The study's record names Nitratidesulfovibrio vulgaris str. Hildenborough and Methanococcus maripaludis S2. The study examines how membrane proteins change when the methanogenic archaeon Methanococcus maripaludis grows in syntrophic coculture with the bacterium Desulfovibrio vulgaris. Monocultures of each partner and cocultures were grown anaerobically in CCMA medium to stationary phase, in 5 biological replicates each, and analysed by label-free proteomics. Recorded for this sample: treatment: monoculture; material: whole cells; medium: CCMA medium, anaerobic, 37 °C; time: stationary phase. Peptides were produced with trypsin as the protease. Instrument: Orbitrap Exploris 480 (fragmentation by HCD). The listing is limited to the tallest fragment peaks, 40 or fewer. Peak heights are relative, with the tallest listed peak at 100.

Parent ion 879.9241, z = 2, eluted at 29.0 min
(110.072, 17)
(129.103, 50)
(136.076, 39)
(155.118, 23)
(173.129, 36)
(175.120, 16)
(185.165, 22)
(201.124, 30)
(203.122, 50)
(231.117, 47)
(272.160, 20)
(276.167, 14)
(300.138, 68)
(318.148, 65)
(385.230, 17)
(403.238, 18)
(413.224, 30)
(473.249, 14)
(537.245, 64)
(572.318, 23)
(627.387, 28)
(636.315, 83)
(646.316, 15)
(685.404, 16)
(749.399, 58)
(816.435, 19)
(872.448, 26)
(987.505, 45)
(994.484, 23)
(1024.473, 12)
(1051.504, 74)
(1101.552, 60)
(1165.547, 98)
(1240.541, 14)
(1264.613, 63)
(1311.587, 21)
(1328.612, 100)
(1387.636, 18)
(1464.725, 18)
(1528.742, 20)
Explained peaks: [(175.120, "y1"), (276.167, "y2"), (537.245, "y4"), (636.315, "y5"), (749.399, "y6"), (994.484, "y8"), (1051.504, "y9"), (1165.547, "y10"), (1328.612, "y11"), (1528.742, "y13"), (231.117, "b2"), (318.148, "b3"), (473.249, "y4-64"), (572.318, "y5-64"), (685.404, "y6-64"), (987.505, "y9-64"), (1101.552, "y10-64"), (1264.613, "y11-64"), (1311.587, "y11-17"), (1464.725, "y13-64"), (300.138, "b3-18"), (413.224, "b4-18"), (203.122, "a2"), (173.129, "internal-SI-28"), (201.124, "internal-SI"), (136.076, "Y immonium")]
Best hit: VMSIYNGNMIVNM[+15.9949]TR, probability 0.99
Modified residues: oxidation on M13
Chemical formula: C73H123N21O23S3
Error: +4.2 ppm
Share of listed intensity explained: 80%
Protein: Elongation factor 2 (fusA, Q6LXI2)